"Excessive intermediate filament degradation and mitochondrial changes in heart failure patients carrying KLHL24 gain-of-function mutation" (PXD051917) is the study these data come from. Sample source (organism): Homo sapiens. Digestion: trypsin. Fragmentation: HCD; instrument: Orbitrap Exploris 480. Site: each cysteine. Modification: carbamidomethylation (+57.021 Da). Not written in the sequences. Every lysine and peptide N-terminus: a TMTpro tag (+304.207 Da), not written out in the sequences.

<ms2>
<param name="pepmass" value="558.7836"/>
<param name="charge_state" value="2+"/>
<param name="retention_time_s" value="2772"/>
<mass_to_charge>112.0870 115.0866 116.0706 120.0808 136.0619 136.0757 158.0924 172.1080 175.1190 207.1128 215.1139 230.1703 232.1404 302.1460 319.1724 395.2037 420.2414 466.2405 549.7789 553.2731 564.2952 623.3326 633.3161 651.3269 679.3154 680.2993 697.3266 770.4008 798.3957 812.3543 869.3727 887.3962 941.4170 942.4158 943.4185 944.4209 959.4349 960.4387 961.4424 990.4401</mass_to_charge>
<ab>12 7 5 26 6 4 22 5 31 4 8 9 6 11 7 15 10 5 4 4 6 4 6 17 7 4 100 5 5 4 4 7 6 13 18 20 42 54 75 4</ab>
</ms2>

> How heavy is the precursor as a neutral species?
1115.553 Da; that is (m/z − 1.00728) times 2.

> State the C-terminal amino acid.
Arginine, i.e. R.

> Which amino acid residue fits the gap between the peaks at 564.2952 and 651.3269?
The separation is 87.0317, consistent with serine (S) at residue mass 87.0320.

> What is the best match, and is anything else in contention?
DGSSFSGR (99%)

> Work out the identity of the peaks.
112.0870 is imm(R-NH3); 120.0808 is imm(F); 158.0924 is y1-NH3; 175.1190 is y1; 215.1139 is y2-NH3; 232.1404 is y2; 302.1460 is y3-NH3; 319.1724 is y3; 420.2414 is b1; 466.2405 is y4; 549.7789 is prec-H2O 2+; 553.2731 is y5; 564.2952 is b3; 623.3326 is a4; 633.3161 is b4-H2O; 651.3269 is b4; 679.3154 is y7-H2O; 680.2993 is y7-NH3; 697.3266 is y7; 770.4008 is a5; 798.3957 is b5

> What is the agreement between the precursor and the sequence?
The theoretical value, m/z 558.7839, yields a relative error of -0.5 ppm.